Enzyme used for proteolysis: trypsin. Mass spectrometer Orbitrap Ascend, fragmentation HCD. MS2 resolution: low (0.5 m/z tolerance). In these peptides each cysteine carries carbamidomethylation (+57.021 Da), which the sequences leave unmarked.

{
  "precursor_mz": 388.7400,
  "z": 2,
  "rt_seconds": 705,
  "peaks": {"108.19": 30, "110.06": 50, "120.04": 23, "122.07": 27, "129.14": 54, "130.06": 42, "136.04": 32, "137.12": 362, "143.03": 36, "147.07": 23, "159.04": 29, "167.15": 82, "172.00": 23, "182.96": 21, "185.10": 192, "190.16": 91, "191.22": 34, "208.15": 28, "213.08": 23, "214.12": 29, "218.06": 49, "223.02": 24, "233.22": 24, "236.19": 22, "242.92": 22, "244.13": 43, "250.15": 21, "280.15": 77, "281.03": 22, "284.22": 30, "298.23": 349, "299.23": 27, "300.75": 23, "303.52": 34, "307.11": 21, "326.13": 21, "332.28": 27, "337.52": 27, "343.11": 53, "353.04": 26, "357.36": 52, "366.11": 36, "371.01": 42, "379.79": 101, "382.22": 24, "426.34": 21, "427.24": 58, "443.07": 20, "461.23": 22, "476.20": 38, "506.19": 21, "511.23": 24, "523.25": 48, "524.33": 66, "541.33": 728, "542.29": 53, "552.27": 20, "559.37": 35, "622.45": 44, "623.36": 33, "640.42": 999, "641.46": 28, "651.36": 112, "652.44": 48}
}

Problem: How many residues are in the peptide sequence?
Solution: 7 residues.

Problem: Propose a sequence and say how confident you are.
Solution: {"K[Label:13C(6)15N(2)]AEAALR[Label:13C(6)15N(4)]": "99%"}

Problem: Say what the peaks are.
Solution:
y1-H2O 167.15
y1 185.10
b2-H2O 190.16
b2 208.15
y2 298.23
precursor-H2O^2 379.79
b5-H2O 461.23
y6 640.42
y6 M+1 641.46

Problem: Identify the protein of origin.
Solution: KAT8 regulatory NSL complex subunit 1 (KANSL1, Q7Z3B3), residues 349 to 355.